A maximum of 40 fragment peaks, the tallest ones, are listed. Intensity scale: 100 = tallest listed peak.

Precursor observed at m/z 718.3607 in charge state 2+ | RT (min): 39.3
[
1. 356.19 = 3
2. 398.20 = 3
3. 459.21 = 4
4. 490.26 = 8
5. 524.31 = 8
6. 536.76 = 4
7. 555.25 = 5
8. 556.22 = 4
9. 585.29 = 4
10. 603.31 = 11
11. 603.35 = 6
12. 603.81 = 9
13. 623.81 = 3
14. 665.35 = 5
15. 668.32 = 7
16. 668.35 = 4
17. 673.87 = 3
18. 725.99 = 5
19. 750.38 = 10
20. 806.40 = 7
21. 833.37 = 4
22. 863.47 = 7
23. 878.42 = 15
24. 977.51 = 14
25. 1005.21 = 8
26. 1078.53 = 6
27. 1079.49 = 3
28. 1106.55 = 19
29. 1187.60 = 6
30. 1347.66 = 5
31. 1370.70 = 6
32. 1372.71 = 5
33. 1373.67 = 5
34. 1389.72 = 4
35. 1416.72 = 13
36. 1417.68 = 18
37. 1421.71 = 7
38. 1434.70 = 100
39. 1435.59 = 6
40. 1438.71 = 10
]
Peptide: TEVENLM(ox)ISVER, firm, 99%
Mods: oxidation on M7; Molecular formula: C59H102N16O23S; Share of listed intensity explained: 27%; Bond coverage: 7 of 11; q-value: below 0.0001; Neutral mass: 1434.707 Da; Residues the ladder does not order: T1-E2, S9-R12
What each peak is:
- y9, 1106.55
- y8, 977.51
- y10++, 603.31
- y6, 750.38
- y4, 490.26
- b6-H2O, 668.32
- y7, 863.47
- y10-H2O, 1187.60
- y5, 603.35
- b5-NH3, 556.22
- b4, 459.21
- b7, 833.37

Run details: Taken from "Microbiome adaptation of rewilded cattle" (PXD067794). The biological material was derived from Bos taurus. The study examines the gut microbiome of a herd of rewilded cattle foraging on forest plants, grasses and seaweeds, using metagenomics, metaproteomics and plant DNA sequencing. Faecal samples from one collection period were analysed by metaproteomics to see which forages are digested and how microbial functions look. The sample: material: feces; setting: rewilded free-ranging herd, forest and coastal foraging; extract: microbial cell protein, in-gel tryptic digest. The sample was digested using trypsin. The instrument used was timsTOF Pro.